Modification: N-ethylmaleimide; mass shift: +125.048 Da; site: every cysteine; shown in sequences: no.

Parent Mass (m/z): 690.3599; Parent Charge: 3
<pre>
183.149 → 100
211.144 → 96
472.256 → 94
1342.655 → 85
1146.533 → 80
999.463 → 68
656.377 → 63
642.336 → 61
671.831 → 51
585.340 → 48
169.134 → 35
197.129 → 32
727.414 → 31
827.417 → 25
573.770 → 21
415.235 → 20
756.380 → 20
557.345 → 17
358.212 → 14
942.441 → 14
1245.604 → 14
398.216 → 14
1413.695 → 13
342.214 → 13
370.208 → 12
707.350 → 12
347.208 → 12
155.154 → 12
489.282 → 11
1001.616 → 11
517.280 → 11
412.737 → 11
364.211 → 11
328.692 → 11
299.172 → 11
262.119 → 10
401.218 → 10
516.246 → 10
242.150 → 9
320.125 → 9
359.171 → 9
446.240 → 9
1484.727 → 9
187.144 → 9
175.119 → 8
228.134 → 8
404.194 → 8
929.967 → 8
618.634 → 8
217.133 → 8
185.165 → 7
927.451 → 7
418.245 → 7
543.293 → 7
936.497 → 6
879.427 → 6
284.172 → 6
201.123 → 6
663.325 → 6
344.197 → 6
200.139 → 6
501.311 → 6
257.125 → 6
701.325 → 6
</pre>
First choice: (+26.02)-LAFGGIAAPVFGDANPFGGHK (90%)
Mass error: +2.3 ppm
Explained intensity: 83%
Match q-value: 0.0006
Source protein: E3 SUMO-protein ligase RanBP2 (Nup358, A0A0B4K7J2)
Observed mass: 2068.058 Da
Order not shown by the fragments: L1-A2, P16-F17, H20-K21
Interpreted peaks:
<pre>
183.149 → 100 = a2
211.144 → 96 = b2
472.256 → 94 = b5
1342.655 → 85 = y13
1146.533 → 80 = y11
999.463 → 68 = y10
656.377 → 63 = b7
642.336 → 61 = y6
671.831 → 51 = y13++
585.340 → 48 = b6
169.134 → 35 = int. PV-CO
197.129 → 32 = int. PV
727.414 → 31 = b8
827.417 → 25 = y8
573.770 → 21 = y11++
415.235 → 20 = b4
756.380 → 20 = y7
557.345 → 17 = a6
358.212 → 14 = b3
942.441 → 14 = y9
1245.604 → 14 = y12
398.216 → 14 = y4
1413.695 → 13 = y14
342.214 → 13 = unassigned
370.208 → 12 = unassigned
707.350 → 12 = y14++
347.208 → 12 = unassigned
155.154 → 12 = unassigned
489.282 → 11 = unassigned
1001.616 → 11 = unassigned
517.280 → 11 = unassigned
412.737 → 11 = unassigned
364.211 → 11 = unassigned
328.692 → 11 = unassigned
299.172 → 11 = int. GGIA
262.119 → 10 = int. FGG
401.218 → 10 = int. PVFG
516.246 → 10 = int. PVFGD
242.150 → 9 = int. GIA
320.125 → 9 = int. FGD
359.171 → 9 = int. NPF
446.240 → 9 = unassigned
1484.727 → 9 = y15
187.144 → 9 = unassigned
175.119 → 8 = unassigned
228.134 → 8 = int. GGI
404.194 → 8 = unassigned
929.967 → 8 = y19++
618.634 → 8 = unassigned
217.133 → 8 = unassigned
185.165 → 7 = unassigned
927.451 → 7 = unassigned
418.245 → 7 = unassigned
543.293 → 7 = unassigned
936.497 → 6 = unassigned
879.427 → 6 = unassigned
284.172 → 6 = y2
201.123 → 6 = unassigned
663.325 → 6 = unassigned
344.197 → 6 = int. PVF
200.139 → 6 = unassigned
501.311 → 6 = unassigned
257.125 → 6 = unassigned
701.325 → 6 = unassigned
</pre>

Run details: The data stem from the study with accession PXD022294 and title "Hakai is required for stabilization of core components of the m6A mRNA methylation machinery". In terms of species, the sample is from Drosophila melanogaster. Sample conditions: strain: S2R+; material: cells; genotype: control knockdown (lacZ dsRNA). Proteolysis: trypsin. The fragmentation method was HCD, and the measurements were made on Q Exactive Plus.